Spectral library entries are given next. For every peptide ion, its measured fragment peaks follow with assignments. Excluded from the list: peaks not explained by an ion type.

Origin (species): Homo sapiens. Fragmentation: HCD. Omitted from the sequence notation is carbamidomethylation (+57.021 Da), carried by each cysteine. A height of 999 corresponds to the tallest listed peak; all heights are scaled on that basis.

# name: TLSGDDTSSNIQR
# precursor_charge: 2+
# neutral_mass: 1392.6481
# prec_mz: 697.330
# Ion m/z|Relative|ion
101.071|84|immonium Q
145.060|24|SG internal
173.130|19|LS-CO internal
175.119|162|y1
187.144|999|a2
201.122|24|LS internal
215.139|241|b2
260.088|28|SGD internal
284.160|28|b3-H2O
302.172|23|b3
303.178|62|y2
530.302|24|y4
617.333|119|y5
704.367|205|y6
805.417|153|y7
920.440|112|y8
1035.476|73|y9
1092.499|151|y10
1161.511|23|y11-H2O
1179.522|402|y11
Estimated confidence: 0.99

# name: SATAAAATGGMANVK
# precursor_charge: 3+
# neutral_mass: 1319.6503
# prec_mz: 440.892
# Ion m/z|Relative|ion
129.103|160|y1-H2O
130.087|53|y1-NH3
131.082|747|a2
143.082|111|AA internal
145.098|210|AT-CO internal
147.113|187|y1
159.077|438|b2
173.093|260|AT internal
186.088|91|AN internal
214.119|114|NV internal
226.120|182|ATA-H2O internal
244.130|247|ATA internal
246.182|124|y2
313.151|136|b4-H2O
315.168|89|ATAA internal
360.224|183|y3
384.189|205|b5-H2O
415.714|158|y9-H2O^2+
431.263|465|y4
451.233|186|y10-H2O^2+
455.225|298|b6-H2O
473.233|160|b6
486.750|98|y11-H2O^2+
526.268|171|b7-H2O
562.303|194|y5
619.326|428|y6
676.347|999|y7
777.396|284|y8
830.427|179|y9-H2O
848.433|111|y9
901.454|187|y10-H2O
Estimated confidence: 0.99